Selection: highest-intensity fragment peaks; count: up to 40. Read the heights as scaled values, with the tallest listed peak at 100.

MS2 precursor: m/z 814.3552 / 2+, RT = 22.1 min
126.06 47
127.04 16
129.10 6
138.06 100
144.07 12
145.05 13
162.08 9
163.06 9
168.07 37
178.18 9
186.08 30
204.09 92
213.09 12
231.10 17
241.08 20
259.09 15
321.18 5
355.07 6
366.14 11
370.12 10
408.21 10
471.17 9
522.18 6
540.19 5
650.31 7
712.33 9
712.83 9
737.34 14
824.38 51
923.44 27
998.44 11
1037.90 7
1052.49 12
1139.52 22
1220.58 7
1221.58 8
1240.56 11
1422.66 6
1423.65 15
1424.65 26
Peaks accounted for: 129.10: y1-H2O+, 231.10: a2+, 241.08: b2-H2O+, 259.09: b2+, 321.18: y3+, 370.12: b3-H2O+, 408.21: y4+, 471.17: b4-H2O+, 650.31: y6+, 737.34: y7+, 824.38: y8+, 923.44: y9+, 1052.49: y10+, 1139.52: y11+, 1240.56: y12+
Ranked matches:
- EEQ[+0.9840]TSEVSSNQSSSK - very strong, 99%
PTMs: deamidation on Q3
Theoretical neutral mass: 1626.6857 Da
Explained intensity: 31%
Bonds covered: 10 of 14
Species: Mus musculus

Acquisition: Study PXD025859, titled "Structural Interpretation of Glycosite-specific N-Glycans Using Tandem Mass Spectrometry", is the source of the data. Conditions of this sample: organism: Mus musculus; material: brain; treatment: sialidase. Proteolysis was carried out with trypsin. Instrument used: Orbitrap Fusion Lumos. Fragmentation used: HCD.